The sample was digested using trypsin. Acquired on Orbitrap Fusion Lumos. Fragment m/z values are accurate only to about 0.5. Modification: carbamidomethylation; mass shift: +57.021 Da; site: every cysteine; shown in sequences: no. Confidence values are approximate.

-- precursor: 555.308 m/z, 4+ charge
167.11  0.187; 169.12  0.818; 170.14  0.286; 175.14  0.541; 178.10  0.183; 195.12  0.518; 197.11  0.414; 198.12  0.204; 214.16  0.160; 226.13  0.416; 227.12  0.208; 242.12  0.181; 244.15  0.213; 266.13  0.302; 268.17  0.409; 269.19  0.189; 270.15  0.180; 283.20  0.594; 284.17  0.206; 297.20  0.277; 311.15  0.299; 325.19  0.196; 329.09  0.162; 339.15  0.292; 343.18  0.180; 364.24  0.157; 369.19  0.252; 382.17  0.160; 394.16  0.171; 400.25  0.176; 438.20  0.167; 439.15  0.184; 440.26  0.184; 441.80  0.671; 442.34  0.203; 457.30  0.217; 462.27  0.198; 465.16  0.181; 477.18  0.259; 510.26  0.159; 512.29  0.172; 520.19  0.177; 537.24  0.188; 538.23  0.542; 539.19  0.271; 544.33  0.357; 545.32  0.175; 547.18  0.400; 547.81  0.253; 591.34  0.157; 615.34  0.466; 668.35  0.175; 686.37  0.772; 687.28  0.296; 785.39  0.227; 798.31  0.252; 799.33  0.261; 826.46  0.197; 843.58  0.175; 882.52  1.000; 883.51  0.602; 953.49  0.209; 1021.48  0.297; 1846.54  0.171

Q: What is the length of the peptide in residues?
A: Its length is 23 residues.

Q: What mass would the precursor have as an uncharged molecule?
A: The calculation (m/z − 1.00728) × 4 returns 2217.203 Da.

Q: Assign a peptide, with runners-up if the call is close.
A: GHAKPYTAPVAATAPVAASGPKR
Chance of being right: 99%

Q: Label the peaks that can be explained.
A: {"175.14": "y1 +R", "400.25": "y3 +PK", "457.30": "y4 +G", "544.33": "y5 +S", "615.34": "y6 +A", "686.37": "y7 +A", "785.39": "y8 +V", "882.52": "y9 +P", "441.80": "y9²⁺", "953.49": "y10 +A", "465.16": "y15³⁺", "195.12": "b2 +GH", "266.13": "b3 +A", "394.16": "b4 +K", "826.46": "b8", "462.27": "b9²⁺ +P", "547.18": "b11²⁺ +VA", "382.17": "y3-H2O", "440.26": "y4-NH3", "668.35": "y7-H2O", "178.10": "b2-NH3", "538.23": "b11-H2O²⁺", "167.11": "a2", "545.32": "y5+i", "687.28": "y7+i", "883.51": "y9+i"}

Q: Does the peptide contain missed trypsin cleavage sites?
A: Missed sites: 1, after K22.

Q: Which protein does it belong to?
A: PTS system fructose-specific EIIB'BC component (fruA, P20966), residues 83 to 105.

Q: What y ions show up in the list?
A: y1, y3, y4, y5, y6, y7, y8, y9, y10 and y15.

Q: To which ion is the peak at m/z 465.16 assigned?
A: Peak at m/z 465.16, assigned y15³⁺: the last 15 residues (PVAATAPVAASGPKR), charge 3+.